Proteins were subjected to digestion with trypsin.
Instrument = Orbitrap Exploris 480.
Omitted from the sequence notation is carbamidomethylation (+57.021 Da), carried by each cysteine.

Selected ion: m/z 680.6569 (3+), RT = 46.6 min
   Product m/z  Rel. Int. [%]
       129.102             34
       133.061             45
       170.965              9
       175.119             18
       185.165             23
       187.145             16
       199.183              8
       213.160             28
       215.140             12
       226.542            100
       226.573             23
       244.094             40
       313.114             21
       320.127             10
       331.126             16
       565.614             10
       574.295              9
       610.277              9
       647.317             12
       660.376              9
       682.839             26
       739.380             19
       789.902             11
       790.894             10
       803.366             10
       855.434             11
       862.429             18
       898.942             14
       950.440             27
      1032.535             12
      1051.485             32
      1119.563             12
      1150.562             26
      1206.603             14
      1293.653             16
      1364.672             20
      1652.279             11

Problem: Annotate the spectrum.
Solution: y1+ = 175.119; y5+ = 660.376; y7+ = 862.429; y9+ = 1032.535; y10+ = 1119.563; y11+ = 1206.603; y12++ = 647.317; y13+ = 1364.672; y13++ = 682.839; y14++ = 739.380; y15++ = 789.902; y16++ = 855.434; y17++ = 898.942; b2+ = 244.094; b3+ = 331.126; b3-H2O+ = 313.114; b16-H2O++ = 803.366; internal TI-CO = 187.145; internal TI = 215.140; internal SMT = 320.127

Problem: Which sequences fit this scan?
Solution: DQSMTIASSSGLSDKDIER 99%

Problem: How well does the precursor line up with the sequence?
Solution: The theoretical m/z is 680.6565, which gives an error of +0.6 ppm.

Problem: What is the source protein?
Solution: Iron-sulfur cluster biogenesis chaperone, mitochondrial (DAEQUDRAFT_661111, A0A165TVJ5, Daedalea quercina), residues 528 to 546; number of other genes with the same peptide: 1.

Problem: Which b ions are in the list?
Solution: b2 and b3.